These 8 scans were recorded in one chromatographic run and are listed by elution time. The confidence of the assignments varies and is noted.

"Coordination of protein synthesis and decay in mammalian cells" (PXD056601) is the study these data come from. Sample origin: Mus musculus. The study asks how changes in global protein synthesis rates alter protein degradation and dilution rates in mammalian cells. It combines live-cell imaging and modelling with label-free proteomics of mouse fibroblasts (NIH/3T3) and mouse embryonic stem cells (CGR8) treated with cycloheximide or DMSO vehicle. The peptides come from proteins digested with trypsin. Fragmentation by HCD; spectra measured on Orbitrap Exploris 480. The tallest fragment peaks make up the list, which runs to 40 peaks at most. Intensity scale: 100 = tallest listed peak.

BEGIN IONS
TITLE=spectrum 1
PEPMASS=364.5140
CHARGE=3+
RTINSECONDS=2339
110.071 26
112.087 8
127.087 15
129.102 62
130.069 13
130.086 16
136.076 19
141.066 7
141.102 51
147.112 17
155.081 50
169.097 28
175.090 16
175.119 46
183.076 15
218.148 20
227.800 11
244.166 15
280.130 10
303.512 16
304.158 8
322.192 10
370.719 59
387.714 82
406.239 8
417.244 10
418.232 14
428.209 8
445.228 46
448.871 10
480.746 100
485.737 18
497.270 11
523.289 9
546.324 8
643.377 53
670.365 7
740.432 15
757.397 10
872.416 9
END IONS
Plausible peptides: {"MADSNRLER": 0.99}
Fragment annotation: 112.087 Imm-R-NH3 | 175.090 a2 | 175.119 y1 | 304.158 y2 | 387.714 y6^2 | 417.244 y3 | 445.228 y7^2 | 480.746 y8^2 | 670.365 y5-NH3 | 757.397 y6-NH3 | 872.416 y7-NH3

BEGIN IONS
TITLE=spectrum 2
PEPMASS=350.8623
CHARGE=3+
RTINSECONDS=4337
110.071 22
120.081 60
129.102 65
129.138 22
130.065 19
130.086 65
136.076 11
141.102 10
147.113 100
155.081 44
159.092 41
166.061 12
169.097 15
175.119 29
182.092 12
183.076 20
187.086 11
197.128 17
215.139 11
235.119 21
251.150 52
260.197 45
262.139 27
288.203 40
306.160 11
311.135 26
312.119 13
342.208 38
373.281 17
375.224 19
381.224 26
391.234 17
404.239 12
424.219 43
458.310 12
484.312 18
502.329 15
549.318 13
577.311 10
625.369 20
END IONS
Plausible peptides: {"SGPALPFPHK": 0.45, "EIGYPVMIK picked at isotope +1": 0.15}
More than one peptide fits the precursor and some of the fragments.
Fragment annotation (first sequence): 110.071 Imm-H | 120.081 Imm-F | 129.102 y1-H2O | 130.086 y1-NH3 | 147.113 y1 | 381.224 y3

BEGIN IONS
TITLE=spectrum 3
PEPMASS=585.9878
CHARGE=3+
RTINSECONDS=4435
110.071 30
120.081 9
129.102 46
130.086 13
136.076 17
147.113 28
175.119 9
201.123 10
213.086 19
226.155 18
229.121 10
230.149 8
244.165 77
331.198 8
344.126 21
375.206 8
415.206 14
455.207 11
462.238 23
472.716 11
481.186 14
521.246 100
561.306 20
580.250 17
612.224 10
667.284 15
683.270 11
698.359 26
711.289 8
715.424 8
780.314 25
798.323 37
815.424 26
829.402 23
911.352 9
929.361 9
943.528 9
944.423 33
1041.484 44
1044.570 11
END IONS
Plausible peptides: {"LDGELAITKPNVSSPSK": 0.85}
Fragment annotation: 129.102 y1-H2O | 130.086 y1-NH3 | 147.113 y1 | 201.123 a2 | 229.121 b2 | 331.198 y3 | 815.424 y8 | 943.528 y9 | 1044.570 y10
Probably mixed in: MPDMHVSMPK (2+, m/z 586.77): 244.165 y2 | 344.126 b3 | 375.206 y3 | 462.238 y4 | 561.306 y5 | 612.224 b5 | 798.323 b7 | 829.402 y7 | 1041.484 y9

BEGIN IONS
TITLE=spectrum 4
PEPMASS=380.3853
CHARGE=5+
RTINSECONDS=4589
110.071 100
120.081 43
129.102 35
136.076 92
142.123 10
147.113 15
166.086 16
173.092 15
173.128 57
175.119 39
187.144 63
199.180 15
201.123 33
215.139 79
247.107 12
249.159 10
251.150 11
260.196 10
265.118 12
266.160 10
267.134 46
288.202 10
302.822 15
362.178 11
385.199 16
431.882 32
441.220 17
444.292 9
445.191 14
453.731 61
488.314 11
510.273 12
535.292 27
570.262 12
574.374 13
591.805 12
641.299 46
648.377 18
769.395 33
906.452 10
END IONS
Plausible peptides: {"SLEDAAEYIHKAEHER": 0.99}
Fragment annotation: 110.071 Imm-H | 136.076 Imm-Y | 173.128 a2 | 175.119 y1 | 201.123 b2 | 251.150 internal IH | 266.160 internal HK | 302.822 y7^3 | 385.199 y6^2 | 441.220 y3 | 445.191 b4 | 453.731 y7^2 | 510.273 y8^2 | 570.262 y4 | 591.805 y9^2 | 641.299 y5 | 769.395 y6 | 906.452 y7

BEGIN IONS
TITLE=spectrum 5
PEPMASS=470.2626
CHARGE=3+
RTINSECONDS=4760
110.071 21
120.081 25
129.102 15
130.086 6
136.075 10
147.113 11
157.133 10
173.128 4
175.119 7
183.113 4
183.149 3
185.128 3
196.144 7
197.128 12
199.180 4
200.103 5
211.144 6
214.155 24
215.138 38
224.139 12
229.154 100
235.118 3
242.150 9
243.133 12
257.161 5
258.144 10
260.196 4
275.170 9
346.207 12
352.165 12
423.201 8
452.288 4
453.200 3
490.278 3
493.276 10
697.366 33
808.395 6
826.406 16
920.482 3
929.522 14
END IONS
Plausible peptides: {"AIASHPSAALMALR": 0.75}
Fragment annotation: 110.071 Imm-H | 157.133 a2 | 175.119 y1 | 185.128 b2 | 490.278 y4 | 929.522 y9
Probably mixed in: LEGFFAQK (2+, m/z 470.25): 147.113 y1 | 243.133 b2 | 275.170 y2 | 346.207 y3 | 493.276 y4 | 697.366 y6 | 826.406 y7

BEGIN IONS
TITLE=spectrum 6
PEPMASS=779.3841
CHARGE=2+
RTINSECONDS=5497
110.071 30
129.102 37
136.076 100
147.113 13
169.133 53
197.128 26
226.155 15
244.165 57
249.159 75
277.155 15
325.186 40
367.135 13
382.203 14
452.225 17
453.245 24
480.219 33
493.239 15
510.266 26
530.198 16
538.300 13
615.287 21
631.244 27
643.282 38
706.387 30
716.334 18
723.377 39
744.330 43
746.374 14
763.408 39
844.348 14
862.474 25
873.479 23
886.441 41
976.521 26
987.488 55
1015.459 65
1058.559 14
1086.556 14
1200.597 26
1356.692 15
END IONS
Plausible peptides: {"ATSVALPGWSPSDNR": 0.60, "DDILNGSHPVSFEK": 0.05}
More than one peptide fits the precursor and some of the fragments.
Fragment annotation (first sequence): 844.348 y7-NH3 | 1015.459 y9
Probably mixed in: YIPVQQGPVGVNVTYGGDHIPK (3+, m/z 780.08): 147.113 y1 | 244.165 y2 | 277.155 b2 | 723.377 y7 | 886.441 y8 | 987.488 y9 | 1086.556 y10 | 1200.597 y11 | 1356.692 y13

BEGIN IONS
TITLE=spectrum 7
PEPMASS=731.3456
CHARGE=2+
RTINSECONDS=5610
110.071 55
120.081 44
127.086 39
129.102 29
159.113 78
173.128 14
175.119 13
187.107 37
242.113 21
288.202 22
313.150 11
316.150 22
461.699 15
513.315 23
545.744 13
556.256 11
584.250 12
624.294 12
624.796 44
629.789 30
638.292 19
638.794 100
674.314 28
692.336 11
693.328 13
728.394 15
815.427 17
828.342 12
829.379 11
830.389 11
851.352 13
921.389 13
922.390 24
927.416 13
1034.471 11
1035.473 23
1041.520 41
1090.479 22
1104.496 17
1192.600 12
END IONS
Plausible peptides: {"ADFSPESPDLDLR": 0.90}
Fragment annotation: 120.081 Imm-F | 175.119 y1 | 288.202 y2 | 728.394 y6 | 815.427 y7 | 1041.520 y9

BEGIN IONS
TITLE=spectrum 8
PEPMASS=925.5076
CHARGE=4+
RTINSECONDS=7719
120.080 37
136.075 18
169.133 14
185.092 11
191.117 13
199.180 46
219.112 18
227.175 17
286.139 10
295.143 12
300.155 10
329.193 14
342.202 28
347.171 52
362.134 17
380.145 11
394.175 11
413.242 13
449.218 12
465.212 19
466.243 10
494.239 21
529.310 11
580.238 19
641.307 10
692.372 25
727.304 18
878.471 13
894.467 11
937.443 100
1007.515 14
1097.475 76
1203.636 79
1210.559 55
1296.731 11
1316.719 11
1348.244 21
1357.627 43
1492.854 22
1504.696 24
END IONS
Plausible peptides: {"LLDAVDTYIPVPTRDLDKPFLLPVESVYSIPGR": 0.90}
Fragment annotation: 120.080 Imm-F | 136.075 Imm-Y | 199.180 a2 | 227.175 b2 | 286.139 internal DAV | 300.155 internal LDA | 329.193 y3 | 342.202 b3 | 362.134 internal DTY-H2O | 380.145 internal DTY | 413.242 b4 | 529.310 y5 | 692.372 y6 | 878.471 y8 | 1007.515 y9 | 1203.636 y11 | 1316.719 y12 | 1348.244 y24^2
Probably mixed in: FAQFFLC[+57.0215]PLFDASC[+57.0215]K (2+, m/z 925.94): 219.112 b2 | 347.171 b3 | 394.175 y3 | 465.212 y4 | 494.239 b4 | 580.238 y5 | 641.307 b5 | 727.304 y6 | 937.443 y8 | 1097.475 y9 | 1210.559 y10 | 1357.627 y11 | 1504.696 y12